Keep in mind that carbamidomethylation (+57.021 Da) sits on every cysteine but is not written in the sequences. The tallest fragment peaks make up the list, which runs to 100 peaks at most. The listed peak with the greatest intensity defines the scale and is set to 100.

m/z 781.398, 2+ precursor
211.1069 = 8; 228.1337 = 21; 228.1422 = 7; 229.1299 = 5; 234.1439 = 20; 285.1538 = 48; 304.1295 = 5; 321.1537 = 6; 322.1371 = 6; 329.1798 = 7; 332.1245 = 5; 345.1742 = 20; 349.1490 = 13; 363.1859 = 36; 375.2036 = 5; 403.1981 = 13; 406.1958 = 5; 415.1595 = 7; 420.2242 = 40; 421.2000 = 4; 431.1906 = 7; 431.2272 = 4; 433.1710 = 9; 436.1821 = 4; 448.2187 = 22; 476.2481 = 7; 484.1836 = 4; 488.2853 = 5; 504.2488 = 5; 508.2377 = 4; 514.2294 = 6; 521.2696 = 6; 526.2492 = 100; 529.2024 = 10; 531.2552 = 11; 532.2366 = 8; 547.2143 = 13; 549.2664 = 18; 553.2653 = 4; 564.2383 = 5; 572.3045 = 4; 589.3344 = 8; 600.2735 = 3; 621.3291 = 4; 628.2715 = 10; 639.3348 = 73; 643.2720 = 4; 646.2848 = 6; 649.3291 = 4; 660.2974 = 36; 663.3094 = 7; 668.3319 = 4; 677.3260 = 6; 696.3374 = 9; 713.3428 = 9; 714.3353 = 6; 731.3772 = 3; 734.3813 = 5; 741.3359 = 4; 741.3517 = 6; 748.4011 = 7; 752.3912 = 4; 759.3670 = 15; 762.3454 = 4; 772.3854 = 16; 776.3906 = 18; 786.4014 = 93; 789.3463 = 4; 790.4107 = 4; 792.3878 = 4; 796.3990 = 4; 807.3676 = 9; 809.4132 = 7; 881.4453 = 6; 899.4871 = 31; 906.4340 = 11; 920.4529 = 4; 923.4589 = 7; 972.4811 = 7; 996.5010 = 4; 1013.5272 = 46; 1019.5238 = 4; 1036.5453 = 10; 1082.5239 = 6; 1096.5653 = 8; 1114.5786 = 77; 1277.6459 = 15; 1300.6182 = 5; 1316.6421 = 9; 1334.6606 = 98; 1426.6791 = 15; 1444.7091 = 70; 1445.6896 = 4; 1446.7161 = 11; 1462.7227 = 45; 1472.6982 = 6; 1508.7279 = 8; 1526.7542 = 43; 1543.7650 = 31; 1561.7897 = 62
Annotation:
mz,ion
211.1069,b2-NH3
228.1337,b2
234.1439,y2
285.1538,b3
304.1295,int GYT-H2O
322.1371,int GYT
329.1798,int TNL
345.1742,y3-H2O
349.1490,int QGY
363.1859,y3
375.2036,int NLF
406.1958,int LYE
420.2242,a4
431.1906,b4-NH3
436.1821,int GYTN
448.2187,b4
476.2481,int TNLF
488.2853,int NLFL
508.2377,y4-H2O
521.2696,a5
526.2492,y4
531.2552,b5-H2O
532.2366,b5-NH3
549.2664,b5
553.2653,int FLYE
621.3291,y5-H2O
639.3348,y5
646.2848,b6-NH3
663.3094,b6
748.4011,a7
759.3670,b7-NH3
772.3854,precursor-H2O^2
776.3906,b7
786.4014,y6
899.4871,y7
906.4340,b8-NH3
923.4589,b8
996.5010,y8-NH3
1013.5272,y8
1019.5238,b9-NH3
1036.5453,b9
1096.5653,y9-H2O
1114.5786,y9
1277.6459,y10
1316.6421,y11-H2O
1334.6606,y11
1444.7091,y12-H2O
1445.6896,y12-NH3
1462.7227,y12
1561.7897,precursor
Putative peptide: VQGYTNLFLYESK [0.99]
Share of listed intensity explained: 74%
Precursor neutral mass: 1560.781 Da
Residues the ladder does not order: S12-K13

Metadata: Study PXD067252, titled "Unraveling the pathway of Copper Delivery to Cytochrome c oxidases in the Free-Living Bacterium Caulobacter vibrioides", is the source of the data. The biological source of the sample is Caulobacter vibrioides NA1000. Peptides were produced with trypsin as the protease. Measured on timsTOF Pro.